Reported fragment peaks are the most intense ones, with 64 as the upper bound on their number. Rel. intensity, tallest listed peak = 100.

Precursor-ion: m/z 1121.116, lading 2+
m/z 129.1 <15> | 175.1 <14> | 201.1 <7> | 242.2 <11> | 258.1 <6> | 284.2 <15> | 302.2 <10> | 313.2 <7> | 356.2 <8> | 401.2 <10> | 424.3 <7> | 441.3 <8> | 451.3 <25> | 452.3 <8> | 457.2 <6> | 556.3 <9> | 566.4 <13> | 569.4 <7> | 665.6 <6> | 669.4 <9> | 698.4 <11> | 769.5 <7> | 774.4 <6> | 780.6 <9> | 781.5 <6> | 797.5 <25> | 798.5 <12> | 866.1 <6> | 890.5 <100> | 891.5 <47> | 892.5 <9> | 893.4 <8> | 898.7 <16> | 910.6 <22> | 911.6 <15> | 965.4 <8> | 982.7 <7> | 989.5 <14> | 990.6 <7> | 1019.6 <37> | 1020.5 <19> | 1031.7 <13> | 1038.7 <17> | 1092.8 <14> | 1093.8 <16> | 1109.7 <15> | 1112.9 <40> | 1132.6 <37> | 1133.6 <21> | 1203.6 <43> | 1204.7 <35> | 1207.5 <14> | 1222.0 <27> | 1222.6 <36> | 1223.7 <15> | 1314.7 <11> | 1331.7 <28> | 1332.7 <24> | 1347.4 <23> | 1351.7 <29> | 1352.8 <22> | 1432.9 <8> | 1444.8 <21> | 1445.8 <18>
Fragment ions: {"y1 +R": 175.1, "y3 +YL": 451.3, "y4 +D": 566.4, "y5 +V": 665.6, "y7 +PQ": 890.5, "y8 +E": 1019.6, "y9 +L": 1132.6, "y10 +A": 1203.6, "y11 +Q": 1331.7, "y12 +L": 1444.8, "y16(2+)": 965.4, "b2 +LK": 242.2, "b3 +A": 313.2, "b4 +Q": 441.3, "b5 +Q": 569.4, "b6 +E": 698.4, "b7 +V": 797.5, "b8 +L": 910.6, "b9 +Q": 1038.7, "b10 +A": 1109.7, "b11 +L": 1222.6, "b12 +E": 1351.7, "y11-17": 1314.7, "b4-17": 424.3, "a7": 769.5, "y3 13C": 452.3, "b7 13C": 798.5, "y7 13C": 891.5, "b8 13C": 911.6, "y8 13C": 1020.5, "y9 13C": 1133.6, "y10 13C": 1204.7, "b11 13C": 1223.7, "y11 13C": 1332.7, "b12 13C": 1352.8, "y12 13C": 1445.8}
Proposed peptide: LKAQQEVLQALEPQVDYLR, 0.99
Formula: C100H165N27O31
Matched intensity: 70%
Cleavages seen: 15 of 18
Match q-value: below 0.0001
Order taken from the database: L1-K2, P13-Q14, Y17-L18

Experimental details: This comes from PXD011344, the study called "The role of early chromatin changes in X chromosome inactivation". The sample was prepared from Mus musculus. Experimental condition: strain: TX1072 female embryonic stem cell line or derived clone; material: embryonic stem cell nuclear extract; extract: anti-FLAG immunoprecipitation, on-bead digest. The digesting enzyme was trypsin. These are HCD spectra acquired on Orbitrap Fusion. MS2 resolution: low (0.5 m/z tolerance).